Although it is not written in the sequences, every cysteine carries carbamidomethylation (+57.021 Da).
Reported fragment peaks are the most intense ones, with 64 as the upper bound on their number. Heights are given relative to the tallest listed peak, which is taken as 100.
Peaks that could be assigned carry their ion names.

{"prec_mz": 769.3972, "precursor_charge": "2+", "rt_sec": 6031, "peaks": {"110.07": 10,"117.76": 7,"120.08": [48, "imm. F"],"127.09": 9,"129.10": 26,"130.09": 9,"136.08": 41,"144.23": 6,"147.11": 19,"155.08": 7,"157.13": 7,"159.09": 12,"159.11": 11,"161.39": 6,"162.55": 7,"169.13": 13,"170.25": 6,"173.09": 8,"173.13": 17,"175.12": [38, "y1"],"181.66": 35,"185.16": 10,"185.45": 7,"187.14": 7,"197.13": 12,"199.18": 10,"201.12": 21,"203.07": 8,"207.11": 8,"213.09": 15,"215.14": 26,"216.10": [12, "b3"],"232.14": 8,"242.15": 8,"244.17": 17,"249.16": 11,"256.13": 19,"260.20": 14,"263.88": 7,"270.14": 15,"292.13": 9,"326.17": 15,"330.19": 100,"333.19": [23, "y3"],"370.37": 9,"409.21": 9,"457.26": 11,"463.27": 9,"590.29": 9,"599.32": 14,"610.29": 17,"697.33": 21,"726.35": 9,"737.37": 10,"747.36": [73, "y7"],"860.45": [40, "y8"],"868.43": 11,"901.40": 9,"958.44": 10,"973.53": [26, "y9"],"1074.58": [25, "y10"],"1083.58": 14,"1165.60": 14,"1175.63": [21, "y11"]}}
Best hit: GASFTTLLGIEDASR
Est. probability: 99%
Modifications: none
Formula: C66H108N18O24
Monoisotopic mass: 1536.7784 Da
Error: +0.9 ppm
Backbone bonds with an ion: 8 of 14
Protein: ESX-3 secretion system protein EccC3 (eccC3, P9WNA9)
Protein positions: 416-430
Protein's organism: Mycobacterium tuberculosis
Measured neutral mass: 1536.780 Da

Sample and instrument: The sample comes from Mycobacterium tuberculosis H37Rv. Digested with trypsin. The instrument used was Orbitrap Eclipse.